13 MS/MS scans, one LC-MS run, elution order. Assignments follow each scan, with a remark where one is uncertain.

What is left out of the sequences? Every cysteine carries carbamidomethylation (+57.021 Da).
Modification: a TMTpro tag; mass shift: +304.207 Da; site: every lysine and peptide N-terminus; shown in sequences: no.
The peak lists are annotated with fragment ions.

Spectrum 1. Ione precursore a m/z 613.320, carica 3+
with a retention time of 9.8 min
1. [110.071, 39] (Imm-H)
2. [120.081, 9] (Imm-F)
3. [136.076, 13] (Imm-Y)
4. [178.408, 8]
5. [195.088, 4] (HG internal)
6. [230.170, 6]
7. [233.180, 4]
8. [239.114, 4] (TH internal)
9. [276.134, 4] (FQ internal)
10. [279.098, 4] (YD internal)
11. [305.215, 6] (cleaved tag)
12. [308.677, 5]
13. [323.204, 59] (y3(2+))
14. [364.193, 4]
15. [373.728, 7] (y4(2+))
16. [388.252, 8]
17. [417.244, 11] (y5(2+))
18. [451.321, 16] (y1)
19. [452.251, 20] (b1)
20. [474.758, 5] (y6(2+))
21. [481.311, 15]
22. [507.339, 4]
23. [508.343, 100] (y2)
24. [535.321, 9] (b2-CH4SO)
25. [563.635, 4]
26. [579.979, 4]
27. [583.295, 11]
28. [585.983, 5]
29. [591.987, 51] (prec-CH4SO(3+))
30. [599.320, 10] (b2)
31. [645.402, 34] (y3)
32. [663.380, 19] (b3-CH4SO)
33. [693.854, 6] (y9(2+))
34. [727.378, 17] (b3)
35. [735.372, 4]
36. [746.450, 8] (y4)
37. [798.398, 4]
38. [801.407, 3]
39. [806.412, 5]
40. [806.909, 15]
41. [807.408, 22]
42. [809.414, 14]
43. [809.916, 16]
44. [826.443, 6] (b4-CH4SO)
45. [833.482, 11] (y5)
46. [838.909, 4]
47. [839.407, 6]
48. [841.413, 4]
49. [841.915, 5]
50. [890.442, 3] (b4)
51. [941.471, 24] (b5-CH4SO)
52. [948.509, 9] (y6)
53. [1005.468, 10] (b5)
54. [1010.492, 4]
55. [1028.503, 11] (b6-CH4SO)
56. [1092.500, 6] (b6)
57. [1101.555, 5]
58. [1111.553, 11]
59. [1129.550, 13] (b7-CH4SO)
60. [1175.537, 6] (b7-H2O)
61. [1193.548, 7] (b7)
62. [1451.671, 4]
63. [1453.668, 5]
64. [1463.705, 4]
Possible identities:
- M(ox)FQYDSTHGK - confident, 99%
Molecular formula: C69[13C]14H126N16[15N]4O24S
Neutral mass: 1836.938 Da
Order not shown by the fragments: none

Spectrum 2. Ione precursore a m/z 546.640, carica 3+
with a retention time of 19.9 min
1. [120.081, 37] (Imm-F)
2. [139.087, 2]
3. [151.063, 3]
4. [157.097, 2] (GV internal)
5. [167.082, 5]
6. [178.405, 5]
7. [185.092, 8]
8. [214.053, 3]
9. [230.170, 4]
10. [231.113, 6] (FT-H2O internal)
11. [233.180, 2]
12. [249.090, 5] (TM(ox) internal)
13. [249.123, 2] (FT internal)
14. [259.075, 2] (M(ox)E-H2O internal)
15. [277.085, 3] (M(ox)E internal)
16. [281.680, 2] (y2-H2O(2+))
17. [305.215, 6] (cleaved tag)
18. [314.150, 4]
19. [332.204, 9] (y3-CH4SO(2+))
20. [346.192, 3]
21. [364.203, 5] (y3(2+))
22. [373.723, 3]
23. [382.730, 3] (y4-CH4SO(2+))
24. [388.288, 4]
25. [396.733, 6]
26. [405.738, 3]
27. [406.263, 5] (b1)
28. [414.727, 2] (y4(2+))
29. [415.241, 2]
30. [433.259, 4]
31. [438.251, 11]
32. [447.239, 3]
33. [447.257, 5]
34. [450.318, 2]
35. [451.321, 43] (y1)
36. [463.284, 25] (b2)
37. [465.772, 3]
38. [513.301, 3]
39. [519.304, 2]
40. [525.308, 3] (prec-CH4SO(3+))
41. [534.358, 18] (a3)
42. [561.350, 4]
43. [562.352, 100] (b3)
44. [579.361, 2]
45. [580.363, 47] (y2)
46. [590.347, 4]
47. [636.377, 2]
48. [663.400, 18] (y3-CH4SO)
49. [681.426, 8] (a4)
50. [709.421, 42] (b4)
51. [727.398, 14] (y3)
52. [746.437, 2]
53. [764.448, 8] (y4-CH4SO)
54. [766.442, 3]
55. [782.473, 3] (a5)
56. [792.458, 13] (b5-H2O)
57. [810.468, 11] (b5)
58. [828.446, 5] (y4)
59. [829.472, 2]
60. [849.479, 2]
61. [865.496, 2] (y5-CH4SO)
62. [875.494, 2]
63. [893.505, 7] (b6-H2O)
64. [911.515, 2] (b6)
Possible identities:
- TGVFTTM(ox)EK - confident, 99%
Molecular formula: C60[13C]14H122N12[15N]4O22S
Neutral mass: 1636.898 Da
Order not shown by the fragments: none

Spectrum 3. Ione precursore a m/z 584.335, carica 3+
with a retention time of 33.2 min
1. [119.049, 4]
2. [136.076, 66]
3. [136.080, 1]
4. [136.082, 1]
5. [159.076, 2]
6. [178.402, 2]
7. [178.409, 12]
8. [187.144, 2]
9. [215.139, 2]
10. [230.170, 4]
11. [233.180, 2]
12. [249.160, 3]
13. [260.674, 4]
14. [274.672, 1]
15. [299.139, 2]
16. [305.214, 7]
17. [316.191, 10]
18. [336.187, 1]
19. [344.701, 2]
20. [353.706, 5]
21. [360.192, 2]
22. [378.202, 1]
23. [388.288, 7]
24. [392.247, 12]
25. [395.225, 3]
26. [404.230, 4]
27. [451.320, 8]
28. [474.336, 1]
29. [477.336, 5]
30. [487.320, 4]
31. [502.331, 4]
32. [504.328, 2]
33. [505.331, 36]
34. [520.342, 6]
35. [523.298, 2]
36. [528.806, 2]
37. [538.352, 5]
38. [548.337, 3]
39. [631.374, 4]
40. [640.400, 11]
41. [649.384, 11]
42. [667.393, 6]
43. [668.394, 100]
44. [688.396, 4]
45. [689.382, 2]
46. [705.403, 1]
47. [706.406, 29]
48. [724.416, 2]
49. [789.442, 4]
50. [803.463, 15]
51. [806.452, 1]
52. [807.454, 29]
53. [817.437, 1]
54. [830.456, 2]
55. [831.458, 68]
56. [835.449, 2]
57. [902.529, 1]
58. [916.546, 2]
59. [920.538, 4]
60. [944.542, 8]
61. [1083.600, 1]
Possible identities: no confident match
Neutral mass: 1749.983 Da

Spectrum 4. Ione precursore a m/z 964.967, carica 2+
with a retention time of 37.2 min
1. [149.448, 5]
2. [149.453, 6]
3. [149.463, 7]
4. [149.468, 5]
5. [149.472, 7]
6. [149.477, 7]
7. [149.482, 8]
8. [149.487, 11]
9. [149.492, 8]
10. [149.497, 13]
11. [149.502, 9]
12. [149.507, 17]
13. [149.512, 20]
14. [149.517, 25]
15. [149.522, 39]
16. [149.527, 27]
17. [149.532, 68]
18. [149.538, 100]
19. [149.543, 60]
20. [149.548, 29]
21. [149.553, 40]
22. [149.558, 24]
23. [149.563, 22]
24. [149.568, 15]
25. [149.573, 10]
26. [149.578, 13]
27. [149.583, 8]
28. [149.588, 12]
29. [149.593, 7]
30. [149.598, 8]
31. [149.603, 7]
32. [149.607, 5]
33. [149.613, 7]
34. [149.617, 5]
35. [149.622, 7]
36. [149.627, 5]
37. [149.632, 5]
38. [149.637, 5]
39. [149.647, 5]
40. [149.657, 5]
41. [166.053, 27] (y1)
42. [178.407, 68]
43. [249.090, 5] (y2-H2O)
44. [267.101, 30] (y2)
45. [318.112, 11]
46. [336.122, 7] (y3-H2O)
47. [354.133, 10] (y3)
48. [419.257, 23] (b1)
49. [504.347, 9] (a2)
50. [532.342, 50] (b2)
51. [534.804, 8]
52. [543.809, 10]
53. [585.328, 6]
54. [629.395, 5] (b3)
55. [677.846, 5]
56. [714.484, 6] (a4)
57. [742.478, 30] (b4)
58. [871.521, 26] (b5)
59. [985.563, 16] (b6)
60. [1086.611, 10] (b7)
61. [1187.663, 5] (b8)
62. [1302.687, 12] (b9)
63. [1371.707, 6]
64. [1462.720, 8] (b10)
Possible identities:
- NLPIENTTDCLSTM(ox) - confident, 99%
Molecular formula: C73[13C]7H134N18[15N]2O30S2
Neutral mass: 1927.919 Da
Order not shown by the fragments: none

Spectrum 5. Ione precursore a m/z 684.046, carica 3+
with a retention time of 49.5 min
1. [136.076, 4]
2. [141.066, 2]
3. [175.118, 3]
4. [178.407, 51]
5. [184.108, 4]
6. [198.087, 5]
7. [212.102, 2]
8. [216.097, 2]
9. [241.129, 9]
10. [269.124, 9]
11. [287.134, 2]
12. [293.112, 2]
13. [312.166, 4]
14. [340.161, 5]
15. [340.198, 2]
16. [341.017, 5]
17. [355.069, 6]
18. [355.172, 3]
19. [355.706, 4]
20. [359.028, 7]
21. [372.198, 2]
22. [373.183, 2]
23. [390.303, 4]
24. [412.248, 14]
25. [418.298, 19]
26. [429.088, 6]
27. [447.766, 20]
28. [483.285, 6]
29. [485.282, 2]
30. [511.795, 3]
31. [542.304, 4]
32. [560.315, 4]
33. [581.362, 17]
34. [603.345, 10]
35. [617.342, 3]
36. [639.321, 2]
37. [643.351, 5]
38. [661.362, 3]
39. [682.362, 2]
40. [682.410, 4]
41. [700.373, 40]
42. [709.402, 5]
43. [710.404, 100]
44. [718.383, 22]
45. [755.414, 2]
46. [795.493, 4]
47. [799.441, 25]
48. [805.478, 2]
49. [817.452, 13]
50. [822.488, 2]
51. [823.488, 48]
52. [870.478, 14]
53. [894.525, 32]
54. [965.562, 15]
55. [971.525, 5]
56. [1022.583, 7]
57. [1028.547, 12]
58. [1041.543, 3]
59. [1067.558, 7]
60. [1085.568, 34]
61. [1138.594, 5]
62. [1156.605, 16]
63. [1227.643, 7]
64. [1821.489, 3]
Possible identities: no reliable match
Neutral mass: 2049.116 Da

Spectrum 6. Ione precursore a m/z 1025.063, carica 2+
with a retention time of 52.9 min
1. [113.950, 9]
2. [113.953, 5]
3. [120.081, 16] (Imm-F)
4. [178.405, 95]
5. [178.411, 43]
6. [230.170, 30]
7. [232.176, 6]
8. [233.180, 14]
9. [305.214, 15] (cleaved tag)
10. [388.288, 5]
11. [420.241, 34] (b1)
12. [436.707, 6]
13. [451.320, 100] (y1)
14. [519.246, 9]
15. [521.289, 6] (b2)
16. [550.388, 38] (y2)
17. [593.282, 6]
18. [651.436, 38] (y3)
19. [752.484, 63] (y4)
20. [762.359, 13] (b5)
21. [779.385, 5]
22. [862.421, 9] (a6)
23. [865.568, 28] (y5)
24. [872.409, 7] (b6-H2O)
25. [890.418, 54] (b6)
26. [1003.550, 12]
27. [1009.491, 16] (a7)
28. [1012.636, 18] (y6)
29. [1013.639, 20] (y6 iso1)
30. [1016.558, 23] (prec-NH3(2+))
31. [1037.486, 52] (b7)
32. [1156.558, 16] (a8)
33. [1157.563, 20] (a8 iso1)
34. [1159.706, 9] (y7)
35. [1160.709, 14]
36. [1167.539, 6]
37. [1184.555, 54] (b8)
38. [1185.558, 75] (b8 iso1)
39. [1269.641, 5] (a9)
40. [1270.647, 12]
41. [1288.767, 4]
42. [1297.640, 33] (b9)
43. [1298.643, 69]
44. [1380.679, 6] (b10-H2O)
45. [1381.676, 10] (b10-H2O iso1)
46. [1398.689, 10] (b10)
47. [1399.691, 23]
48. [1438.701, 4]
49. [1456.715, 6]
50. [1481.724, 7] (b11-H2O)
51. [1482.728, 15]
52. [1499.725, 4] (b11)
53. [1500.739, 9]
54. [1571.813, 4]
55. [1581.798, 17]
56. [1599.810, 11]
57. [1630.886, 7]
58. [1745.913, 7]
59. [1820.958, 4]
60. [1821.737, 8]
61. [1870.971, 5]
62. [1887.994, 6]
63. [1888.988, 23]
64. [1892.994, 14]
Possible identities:
- DTN(-nh3)GSQFFITTVK - tentative, 50%
- DTNGSQ(-nh3)FFITTVK - doubtful, 20%
Too few site-determining ions to place the modification firmly.
Neutral mass: 2048.111 Da

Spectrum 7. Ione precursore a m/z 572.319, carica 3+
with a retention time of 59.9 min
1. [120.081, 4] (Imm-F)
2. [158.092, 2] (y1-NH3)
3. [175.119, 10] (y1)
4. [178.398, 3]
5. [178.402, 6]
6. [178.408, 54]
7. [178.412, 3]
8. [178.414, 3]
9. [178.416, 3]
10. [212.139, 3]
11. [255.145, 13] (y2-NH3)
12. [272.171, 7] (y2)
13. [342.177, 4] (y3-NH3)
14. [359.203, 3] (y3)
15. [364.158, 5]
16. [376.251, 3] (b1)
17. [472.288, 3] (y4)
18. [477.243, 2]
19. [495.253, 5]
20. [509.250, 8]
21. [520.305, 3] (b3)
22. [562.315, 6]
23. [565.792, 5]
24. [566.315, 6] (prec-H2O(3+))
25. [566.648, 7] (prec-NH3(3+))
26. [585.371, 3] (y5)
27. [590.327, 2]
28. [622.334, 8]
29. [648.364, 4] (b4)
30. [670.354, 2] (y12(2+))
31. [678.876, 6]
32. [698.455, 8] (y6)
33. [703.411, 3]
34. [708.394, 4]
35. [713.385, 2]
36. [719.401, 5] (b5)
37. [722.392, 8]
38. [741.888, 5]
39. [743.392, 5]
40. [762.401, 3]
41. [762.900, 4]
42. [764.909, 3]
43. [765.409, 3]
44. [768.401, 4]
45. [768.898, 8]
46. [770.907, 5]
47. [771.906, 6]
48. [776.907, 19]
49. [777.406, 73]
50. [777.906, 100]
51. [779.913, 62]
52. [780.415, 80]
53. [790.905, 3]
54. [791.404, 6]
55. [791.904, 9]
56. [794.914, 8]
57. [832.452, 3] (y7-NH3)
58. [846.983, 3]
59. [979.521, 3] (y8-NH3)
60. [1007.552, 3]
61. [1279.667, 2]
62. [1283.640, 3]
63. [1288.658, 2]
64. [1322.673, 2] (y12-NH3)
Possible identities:
- ASGQAFELILSPR plus a sodium ion in place of a proton (+21.982 Da), site not determined - tentative, 40%
Neutral mass: 1713.935 Da

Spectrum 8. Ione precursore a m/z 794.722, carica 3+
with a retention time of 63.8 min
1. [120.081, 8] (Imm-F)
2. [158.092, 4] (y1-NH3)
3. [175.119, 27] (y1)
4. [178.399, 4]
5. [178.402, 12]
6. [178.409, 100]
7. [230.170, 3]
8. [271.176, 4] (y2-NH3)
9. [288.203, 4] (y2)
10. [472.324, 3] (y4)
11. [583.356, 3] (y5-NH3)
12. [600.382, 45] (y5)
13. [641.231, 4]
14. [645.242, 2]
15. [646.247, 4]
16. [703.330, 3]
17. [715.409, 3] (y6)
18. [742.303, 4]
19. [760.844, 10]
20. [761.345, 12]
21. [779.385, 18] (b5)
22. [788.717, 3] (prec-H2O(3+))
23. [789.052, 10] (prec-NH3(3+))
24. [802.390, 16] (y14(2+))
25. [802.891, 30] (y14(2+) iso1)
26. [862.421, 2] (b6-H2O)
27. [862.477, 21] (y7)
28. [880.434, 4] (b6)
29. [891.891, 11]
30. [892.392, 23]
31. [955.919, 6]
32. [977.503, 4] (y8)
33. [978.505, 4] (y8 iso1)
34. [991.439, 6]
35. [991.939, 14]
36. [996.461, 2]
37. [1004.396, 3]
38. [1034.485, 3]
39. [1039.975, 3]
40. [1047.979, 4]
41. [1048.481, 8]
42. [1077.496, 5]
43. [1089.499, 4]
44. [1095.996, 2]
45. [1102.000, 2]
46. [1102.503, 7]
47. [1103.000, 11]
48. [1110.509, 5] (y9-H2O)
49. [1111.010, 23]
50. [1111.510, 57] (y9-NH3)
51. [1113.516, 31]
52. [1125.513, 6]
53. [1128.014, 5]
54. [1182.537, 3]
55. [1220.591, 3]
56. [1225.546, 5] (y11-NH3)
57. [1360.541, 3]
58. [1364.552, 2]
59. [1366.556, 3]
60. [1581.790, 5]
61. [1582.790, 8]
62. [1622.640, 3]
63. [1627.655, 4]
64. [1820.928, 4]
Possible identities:
- STNGDTFLGGEDFDQALLR, carrying a sodium ion in place of a proton (+21.982 Da) at an undetermined site - fairly confident, 90%
Neutral mass: 2381.144 Da

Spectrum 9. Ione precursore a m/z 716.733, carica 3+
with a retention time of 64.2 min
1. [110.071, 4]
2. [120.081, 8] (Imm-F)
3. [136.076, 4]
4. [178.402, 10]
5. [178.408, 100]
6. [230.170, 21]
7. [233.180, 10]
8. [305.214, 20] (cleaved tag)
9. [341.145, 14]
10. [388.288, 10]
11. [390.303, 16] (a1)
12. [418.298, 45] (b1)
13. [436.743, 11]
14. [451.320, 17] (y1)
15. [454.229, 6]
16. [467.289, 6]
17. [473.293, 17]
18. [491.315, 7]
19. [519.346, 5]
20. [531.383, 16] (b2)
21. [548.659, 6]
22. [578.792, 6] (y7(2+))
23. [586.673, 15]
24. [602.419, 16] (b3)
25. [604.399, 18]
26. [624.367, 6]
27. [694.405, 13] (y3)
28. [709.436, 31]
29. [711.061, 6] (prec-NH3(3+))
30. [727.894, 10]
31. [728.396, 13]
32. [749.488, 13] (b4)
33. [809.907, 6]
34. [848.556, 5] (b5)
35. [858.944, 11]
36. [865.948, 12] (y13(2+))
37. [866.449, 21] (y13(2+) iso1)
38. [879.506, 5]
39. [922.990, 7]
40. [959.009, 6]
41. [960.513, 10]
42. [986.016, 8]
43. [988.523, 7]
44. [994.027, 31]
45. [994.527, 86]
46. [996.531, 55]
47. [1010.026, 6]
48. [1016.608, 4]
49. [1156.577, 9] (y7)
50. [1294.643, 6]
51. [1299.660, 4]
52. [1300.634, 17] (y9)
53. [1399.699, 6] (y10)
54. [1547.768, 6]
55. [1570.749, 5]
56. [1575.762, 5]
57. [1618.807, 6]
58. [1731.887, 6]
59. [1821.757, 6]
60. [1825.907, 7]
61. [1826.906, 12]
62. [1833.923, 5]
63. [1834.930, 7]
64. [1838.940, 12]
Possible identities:
- IIAFVGSPVEDNEK with a sodium ion in place of a proton (+21.982 Da); the site is not settled - fairly confident, 90%
Neutral mass: 2147.177 Da

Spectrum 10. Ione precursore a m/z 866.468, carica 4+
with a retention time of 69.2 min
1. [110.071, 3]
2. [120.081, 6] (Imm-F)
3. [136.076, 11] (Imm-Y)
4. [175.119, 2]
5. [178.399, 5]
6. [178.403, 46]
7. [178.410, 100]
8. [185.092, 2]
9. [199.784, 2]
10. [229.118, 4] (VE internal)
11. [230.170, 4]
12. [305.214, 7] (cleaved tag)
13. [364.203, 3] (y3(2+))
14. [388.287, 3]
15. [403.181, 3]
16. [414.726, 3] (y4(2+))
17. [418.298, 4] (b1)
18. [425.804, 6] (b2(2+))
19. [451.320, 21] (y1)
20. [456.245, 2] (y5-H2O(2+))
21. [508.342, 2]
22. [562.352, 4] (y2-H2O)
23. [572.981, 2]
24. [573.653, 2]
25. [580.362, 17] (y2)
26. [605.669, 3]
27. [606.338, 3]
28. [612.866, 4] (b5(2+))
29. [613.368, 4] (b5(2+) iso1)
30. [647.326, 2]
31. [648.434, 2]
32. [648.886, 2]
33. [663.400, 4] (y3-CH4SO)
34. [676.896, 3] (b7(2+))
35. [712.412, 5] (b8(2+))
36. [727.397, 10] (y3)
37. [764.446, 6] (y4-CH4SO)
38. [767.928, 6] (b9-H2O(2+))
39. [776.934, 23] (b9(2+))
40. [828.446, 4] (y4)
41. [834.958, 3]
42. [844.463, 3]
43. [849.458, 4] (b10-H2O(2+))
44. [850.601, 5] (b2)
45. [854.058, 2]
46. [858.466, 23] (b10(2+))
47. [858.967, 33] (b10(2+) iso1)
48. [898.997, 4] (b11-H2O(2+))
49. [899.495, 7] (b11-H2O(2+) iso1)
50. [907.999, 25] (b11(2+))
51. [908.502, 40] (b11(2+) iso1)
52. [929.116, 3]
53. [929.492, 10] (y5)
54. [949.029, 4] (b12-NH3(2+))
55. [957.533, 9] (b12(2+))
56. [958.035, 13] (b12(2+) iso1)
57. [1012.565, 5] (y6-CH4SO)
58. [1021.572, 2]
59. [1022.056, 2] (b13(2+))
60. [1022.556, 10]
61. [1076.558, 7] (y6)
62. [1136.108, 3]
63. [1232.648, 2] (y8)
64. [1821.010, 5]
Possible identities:
- IKW(ox)GDAGAEYVVESTGVFTTM(ox)EK - tentative, 40%
Neutral mass: 3461.843 Da

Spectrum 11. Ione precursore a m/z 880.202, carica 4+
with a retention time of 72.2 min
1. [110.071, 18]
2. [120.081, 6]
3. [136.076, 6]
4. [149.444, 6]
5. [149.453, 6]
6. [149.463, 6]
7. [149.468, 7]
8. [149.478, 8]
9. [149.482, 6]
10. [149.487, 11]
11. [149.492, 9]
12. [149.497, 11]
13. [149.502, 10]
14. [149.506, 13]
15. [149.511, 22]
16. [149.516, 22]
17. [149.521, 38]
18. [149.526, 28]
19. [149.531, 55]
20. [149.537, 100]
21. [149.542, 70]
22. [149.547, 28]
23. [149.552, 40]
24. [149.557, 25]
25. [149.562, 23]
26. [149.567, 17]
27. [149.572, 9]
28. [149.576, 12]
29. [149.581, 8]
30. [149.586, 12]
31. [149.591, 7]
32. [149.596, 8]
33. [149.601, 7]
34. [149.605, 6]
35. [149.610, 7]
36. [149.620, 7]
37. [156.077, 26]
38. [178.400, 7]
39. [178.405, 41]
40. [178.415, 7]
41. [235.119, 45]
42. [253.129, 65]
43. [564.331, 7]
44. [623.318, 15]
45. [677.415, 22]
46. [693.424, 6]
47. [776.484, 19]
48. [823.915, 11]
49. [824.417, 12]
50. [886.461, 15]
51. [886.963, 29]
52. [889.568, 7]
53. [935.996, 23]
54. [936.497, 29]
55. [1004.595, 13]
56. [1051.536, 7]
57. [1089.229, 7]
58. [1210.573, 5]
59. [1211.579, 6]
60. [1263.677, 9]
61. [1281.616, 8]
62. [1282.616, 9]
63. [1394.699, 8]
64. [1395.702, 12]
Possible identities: unidentified
Neutral mass: 3516.779 Da

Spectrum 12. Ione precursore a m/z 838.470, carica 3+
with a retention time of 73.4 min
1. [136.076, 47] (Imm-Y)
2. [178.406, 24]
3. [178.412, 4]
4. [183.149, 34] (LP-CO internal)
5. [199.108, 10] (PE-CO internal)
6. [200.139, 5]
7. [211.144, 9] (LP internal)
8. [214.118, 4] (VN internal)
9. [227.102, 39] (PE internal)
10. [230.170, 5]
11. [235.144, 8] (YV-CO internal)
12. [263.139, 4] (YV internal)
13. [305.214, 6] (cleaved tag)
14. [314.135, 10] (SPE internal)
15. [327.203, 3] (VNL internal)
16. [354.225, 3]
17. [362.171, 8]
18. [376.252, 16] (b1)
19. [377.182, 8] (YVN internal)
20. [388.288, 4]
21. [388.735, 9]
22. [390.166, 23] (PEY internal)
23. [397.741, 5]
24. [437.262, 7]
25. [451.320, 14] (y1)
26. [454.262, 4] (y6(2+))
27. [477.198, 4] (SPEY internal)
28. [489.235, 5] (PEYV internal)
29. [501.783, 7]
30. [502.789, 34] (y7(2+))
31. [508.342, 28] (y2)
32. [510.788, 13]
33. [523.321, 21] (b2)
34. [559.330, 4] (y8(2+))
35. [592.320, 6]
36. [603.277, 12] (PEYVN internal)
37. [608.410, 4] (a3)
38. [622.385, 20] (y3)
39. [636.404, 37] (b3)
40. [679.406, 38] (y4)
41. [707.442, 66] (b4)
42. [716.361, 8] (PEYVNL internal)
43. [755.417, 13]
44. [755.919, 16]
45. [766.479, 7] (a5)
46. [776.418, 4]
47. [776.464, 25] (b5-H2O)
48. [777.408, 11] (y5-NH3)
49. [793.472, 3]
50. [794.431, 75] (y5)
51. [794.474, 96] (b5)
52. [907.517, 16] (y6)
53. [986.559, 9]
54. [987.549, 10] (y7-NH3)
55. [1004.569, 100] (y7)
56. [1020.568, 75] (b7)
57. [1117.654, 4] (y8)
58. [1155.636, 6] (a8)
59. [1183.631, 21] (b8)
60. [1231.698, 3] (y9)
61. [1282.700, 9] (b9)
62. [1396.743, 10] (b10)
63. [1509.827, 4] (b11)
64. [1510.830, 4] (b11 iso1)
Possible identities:
- AFLASPEYVNLPIN(deam)GNGK - confident, 99%
Molecular formula: C103[13C]14H183N23[15N]4O33
Neutral mass: 2512.388 Da
Order not shown by the fragments: P6-E7

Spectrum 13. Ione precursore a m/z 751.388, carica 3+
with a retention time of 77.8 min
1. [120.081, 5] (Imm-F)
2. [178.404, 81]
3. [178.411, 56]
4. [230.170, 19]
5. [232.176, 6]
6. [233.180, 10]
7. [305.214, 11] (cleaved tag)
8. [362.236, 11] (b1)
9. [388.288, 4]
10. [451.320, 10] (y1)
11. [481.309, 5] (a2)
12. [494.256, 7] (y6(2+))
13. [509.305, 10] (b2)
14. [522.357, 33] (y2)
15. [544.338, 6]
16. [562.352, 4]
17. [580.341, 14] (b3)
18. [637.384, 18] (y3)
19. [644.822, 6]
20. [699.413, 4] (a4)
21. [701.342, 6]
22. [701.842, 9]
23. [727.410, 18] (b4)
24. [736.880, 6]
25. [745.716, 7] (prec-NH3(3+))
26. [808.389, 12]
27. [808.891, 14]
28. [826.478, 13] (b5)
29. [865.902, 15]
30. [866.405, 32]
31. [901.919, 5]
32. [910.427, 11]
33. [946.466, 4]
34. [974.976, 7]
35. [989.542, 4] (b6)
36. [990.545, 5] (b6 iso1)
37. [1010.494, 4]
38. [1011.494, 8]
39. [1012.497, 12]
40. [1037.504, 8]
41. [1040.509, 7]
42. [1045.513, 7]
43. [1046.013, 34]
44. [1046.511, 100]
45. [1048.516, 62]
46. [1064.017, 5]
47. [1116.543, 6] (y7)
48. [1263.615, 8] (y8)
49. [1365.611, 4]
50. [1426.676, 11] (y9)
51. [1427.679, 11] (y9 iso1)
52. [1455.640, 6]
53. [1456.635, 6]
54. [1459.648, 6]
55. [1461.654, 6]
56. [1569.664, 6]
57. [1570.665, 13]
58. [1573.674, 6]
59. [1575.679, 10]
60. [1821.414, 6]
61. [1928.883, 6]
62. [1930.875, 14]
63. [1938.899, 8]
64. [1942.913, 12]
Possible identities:
- GFAFVYFENVDDAK with a sodium ion in place of a proton (+21.982 Da) (unlocalised) - fairly confident, 90%
Neutral mass: 2251.142 Da

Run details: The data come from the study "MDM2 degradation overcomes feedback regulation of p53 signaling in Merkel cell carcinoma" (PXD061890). Source species: Homo sapiens. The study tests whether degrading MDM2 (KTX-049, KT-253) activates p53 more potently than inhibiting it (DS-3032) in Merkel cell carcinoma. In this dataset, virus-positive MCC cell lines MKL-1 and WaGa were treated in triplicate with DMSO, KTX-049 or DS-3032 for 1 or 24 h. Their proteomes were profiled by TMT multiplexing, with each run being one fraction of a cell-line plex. Protease for the digest: trypsin. MS/MS on Orbitrap Fusion Lumos, fragmentation by HCD.